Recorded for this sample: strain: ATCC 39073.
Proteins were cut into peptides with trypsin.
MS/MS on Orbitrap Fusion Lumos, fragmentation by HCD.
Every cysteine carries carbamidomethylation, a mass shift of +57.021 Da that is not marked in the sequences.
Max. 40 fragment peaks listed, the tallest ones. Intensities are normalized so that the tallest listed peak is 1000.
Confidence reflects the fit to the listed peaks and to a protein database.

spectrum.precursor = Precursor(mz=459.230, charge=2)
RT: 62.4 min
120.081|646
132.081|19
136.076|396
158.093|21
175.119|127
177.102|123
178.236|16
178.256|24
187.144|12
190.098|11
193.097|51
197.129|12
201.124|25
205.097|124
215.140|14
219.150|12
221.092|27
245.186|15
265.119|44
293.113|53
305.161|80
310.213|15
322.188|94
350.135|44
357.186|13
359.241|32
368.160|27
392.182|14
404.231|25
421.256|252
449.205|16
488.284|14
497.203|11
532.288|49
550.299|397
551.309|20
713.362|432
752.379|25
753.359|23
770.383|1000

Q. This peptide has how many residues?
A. Residues: 7.

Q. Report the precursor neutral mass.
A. 916.445 Da. Working: subtract the proton mass 1.00728 from the m/z, then multiply by 2.

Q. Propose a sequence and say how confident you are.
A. FGYEVFR
Match confidence: 0.99

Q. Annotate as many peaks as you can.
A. 175.119 is y(1)+, 322.188 is y(2)+, 421.256 is y(3)+, 550.299 is y(4)+, 713.362 is y(5)+, 357.186 is y(5)++, 770.383 is y(6)+, 205.097 is b(2)+, 368.160 is b(3)+, 497.203 is b(4)+, 158.093 is y(1)-NH3+, 305.161 is y(2)-NH3+, 404.231 is y(3)-NH3+, 532.288 is y(4)-H2O+, 752.379 is y(6)-H2O+, 753.359 is y(6)-NH3+, 177.102 is a(2)+, 193.097 is internal GY-CO, 221.092 is internal GY, 265.119 is internal YE-CO, 293.113 is internal YE, 350.135 is internal GYE, 392.182 is internal YEV, 449.205 is internal GYEV, 120.081 is imm. F, 136.076 is imm. Y

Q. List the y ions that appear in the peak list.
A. y1, y2, y3, y4, y5 and y6.

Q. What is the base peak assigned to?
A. The ion observed at m/z 770.383 is y(6)+. It represents the last 6 residues (GYEVFR), charge 1+.

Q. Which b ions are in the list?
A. b2, b3 and b4.